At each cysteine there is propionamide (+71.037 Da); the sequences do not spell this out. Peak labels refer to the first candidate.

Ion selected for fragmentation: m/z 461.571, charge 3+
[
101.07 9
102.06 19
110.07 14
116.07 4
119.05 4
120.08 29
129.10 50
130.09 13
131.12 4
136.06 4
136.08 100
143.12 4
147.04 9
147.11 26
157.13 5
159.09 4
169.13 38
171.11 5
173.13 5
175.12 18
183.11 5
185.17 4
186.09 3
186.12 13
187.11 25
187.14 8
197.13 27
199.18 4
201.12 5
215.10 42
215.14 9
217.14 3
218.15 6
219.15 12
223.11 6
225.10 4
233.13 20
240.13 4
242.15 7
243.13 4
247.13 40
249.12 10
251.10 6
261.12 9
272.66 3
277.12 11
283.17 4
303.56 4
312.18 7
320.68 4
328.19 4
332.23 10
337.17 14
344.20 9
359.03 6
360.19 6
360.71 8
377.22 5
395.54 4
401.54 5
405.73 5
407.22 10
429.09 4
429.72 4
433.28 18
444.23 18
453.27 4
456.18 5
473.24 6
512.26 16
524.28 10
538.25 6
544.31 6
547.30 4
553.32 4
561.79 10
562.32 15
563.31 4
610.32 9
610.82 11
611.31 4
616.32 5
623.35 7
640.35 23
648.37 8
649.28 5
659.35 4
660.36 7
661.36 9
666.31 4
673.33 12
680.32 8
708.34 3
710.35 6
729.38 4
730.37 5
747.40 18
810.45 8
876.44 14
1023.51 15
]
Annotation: y1 +K 147.11; y3 +GK 332.23; y4 +T 433.28; y4^2 217.14; y5 +E 562.32; y7 +GQ 747.40; y8 +E 876.44; y9 +F 1023.51; y9^2 512.26; y10^2 +V 561.79; y11^2 +P 610.32; y11^3 407.22; b2 +YP 261.12; b3 +V 360.19; y1-H2O 129.10; y1-NH3 130.09; y5-H2O 544.31; y5-H2O^2 272.66; y7-H2O 729.38; y7-NH3 730.37; y8-H2O^2 429.72; a2 233.13; internal PVF 344.20; internal PVFE 473.24; imm Q 101.07; imm E 102.06; imm F 120.08; imm Y 136.08; y11^2+i 610.82
Match: YPVFEGQETGKK - 99%
Modifications: none
Formula: C63H95N15O20
Calculated mass: 1381.6878 Da
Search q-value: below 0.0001

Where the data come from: Species of origin: Bos taurus. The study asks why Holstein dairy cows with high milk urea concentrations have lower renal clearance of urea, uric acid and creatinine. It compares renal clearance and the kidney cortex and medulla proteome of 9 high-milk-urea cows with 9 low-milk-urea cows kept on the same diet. The sample: strain: German Holstein; material: kidney cortex and medulla; medium: total mixed ration, 15% crude protein. The peptides come from proteins digested with trypsin. These spectra were measured on Q Exactive HF.